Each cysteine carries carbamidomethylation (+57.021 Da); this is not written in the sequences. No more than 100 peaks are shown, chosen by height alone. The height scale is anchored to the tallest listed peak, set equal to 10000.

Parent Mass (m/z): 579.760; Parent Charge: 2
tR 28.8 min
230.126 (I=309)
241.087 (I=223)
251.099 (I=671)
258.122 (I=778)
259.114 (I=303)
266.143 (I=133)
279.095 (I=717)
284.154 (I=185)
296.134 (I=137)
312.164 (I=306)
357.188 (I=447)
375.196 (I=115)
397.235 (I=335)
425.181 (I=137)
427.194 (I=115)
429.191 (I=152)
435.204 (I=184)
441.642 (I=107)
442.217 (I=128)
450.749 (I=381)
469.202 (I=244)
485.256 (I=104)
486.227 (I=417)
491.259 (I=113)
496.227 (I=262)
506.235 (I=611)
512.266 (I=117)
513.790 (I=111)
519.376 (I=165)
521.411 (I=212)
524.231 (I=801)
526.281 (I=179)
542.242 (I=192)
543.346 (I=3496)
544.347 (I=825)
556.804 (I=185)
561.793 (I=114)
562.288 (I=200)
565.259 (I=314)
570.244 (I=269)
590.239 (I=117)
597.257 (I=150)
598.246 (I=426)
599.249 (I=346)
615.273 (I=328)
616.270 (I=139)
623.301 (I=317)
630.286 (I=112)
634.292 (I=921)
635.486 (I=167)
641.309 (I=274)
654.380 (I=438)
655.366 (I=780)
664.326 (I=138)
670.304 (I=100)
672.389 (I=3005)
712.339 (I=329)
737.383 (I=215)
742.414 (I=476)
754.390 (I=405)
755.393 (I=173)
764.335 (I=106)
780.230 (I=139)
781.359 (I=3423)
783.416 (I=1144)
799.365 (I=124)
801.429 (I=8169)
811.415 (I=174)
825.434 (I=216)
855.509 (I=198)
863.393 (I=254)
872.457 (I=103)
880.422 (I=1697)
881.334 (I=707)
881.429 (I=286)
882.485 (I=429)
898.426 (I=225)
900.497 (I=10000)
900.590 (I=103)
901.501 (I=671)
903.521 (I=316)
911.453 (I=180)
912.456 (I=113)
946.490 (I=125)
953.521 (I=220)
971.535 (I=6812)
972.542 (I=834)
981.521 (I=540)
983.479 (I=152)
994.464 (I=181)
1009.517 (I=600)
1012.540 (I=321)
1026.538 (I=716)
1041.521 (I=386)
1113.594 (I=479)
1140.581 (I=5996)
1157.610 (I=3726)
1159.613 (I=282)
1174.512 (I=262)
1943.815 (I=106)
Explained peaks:
mz,ion
781.359,y6
880.422,y7
634.292,y5
279.095,b2
251.099,a2
506.235,y4
881.429,y7 isotope
863.393,y7-NH3
764.335,y6-NH3
Potential peptides:
  DYVFQAMER: 0.90
Mods: none
Backbone bonds with an ion: 4 of 8
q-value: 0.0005
From protein: RGS domain-containing protein (PDIGIT_LOCUS12645, A0A9W4XSX8)
Location: 227-235
Taxon: Periconia digitata
Measured neutral mass: 1157.505 Da
Probable second peptide in the scan: WAVEEPSVLK (2+, m/z 579.31): b2 258.122, b3 357.188, b4 486.227, y5 543.346, b5 615.273, y6 672.389, y7 801.429, b8 898.426, y8 900.497, y9 971.535

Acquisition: Sample organism: Periconia digitata. Conditions of this sample: strain: Y3 (CNCM I-4278); material: mycelium. Proteins were digested with trypsin. Instrument = timsTOF Pro.